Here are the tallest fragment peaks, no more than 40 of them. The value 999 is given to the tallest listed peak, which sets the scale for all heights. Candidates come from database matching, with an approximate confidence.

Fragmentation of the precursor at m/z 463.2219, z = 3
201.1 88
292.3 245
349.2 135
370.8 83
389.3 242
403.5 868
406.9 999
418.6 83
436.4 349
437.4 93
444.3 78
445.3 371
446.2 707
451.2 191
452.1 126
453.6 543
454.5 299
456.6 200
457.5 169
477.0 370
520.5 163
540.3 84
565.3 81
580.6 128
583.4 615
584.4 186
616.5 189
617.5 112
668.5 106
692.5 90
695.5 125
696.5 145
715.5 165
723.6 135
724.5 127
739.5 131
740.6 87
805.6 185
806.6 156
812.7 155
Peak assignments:
ion	m/z
y(3) +SSR	349.2
y(4) +S	436.4
y(5) +F	583.4
y(5)^2	292.3
y(6) +I	696.5
b(6)	692.5
b(7) +I	805.6
b(7)^2	403.5
b(8)^2 +F	477.0
b(9)^2 +S	520.5
y(5)-18	565.3
y(4)+i	437.4
y(5)+i	584.4
Assignment: SHHSWGIFSSSR (0.90)
Modified residues: none | Molecular formula: C61H86N20O18 | Theoretical neutral mass: 1386.6429 Da | Mass error: +0.7 ppm | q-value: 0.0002 | Measured neutral mass: 1386.644 Da

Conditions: organism=Selaginella moellendorffii. Conditions of this sample: run type: fraction series; material: green tissue; extract: native protein extract, size exclusion chromatography; fraction: SEC fraction 03. Proteolytic enzyme: trypsin. Spectra were acquired on Orbitrap Fusion Lumos. Fragment masses are of low resolution, good to about 0.5 m/z.